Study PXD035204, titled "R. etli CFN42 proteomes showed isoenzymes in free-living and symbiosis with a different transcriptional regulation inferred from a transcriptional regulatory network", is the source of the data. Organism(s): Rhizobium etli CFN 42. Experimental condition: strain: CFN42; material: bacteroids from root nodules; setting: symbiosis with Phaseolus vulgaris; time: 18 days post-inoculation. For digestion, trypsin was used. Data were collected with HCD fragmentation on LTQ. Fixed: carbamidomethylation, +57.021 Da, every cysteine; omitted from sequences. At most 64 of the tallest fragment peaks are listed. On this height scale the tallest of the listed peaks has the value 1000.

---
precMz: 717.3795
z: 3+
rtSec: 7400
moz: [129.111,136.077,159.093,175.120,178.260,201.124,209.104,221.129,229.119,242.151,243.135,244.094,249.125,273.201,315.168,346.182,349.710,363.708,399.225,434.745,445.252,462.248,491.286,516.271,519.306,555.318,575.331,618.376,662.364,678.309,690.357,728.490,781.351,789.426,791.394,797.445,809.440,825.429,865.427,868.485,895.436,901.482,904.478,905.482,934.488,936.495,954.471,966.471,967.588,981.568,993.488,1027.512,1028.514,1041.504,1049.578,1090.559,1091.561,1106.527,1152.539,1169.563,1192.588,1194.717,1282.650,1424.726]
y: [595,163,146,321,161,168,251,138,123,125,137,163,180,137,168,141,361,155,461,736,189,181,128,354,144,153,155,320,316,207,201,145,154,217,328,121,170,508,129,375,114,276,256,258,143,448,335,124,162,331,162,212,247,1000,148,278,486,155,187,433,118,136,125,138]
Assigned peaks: y1 175.120; y3 462.248; y4 575.331; y5 662.364; y6 825.429; y7 954.471; y8 1041.504; y9 1169.563; y10 1282.650; y12 1424.726; b2 209.104; b5 516.271; b7²⁺ 363.708; b8 797.445; b8²⁺ 399.225; b9 868.485; b9²⁺ 434.745; b10 981.568; b10²⁺ 491.286; b11²⁺ 555.318; y9-NH3 1152.539; int SL 201.124; int LQ 242.151; immonium Y 136.077; immonium W 159.093
Proposed peptides:
- AHAVHPIAALQSEYSLWTR | 99%
Molecular formula: C98H148N28O27 | Calculated monoisotopic mass: 2149.1069 Da | Error: +4.6 ppm | Explained intensity: 47% | Backbone bonds with an ion: 13 of 18 | Protein: Probable oxidoreductase protein, aldo/keto reductase family (RHE_CH00266, Q2KDJ7) | Position in protein: 167-185 | Species: Rhizobium etli | Neutral mass: 2149.117 Da | Order not fixed by the main ion series: A1-H2, A3-H5, P6-I7, W17-T18
Another precursor seems to contribute: GEGVWLITESGER (2+, m/z 716.86): b3 244.094; y6 678.309; y7 791.394; y8 904.478; y9 1090.559